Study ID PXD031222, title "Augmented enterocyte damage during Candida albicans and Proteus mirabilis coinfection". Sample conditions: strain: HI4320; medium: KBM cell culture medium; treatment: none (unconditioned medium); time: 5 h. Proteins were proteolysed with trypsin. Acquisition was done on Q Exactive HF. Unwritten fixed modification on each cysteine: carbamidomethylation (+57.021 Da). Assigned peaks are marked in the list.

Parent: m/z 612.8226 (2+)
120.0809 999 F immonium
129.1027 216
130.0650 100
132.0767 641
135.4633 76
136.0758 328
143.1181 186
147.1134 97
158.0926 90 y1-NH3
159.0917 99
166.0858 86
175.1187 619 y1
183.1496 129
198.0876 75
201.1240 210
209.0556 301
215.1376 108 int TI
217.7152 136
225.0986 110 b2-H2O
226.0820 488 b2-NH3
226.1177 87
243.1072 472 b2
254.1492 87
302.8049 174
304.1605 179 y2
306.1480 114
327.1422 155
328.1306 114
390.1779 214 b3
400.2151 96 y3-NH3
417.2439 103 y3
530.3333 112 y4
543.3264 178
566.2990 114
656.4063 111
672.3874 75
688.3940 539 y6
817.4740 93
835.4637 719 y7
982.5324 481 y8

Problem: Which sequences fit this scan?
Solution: NQFFGTIIER (almost certain, 99%)

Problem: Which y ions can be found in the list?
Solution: y1, y2, y3, y4, y6, y7 and y8.

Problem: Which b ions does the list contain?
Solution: b2 and b3.

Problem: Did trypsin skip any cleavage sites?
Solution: No site was missed.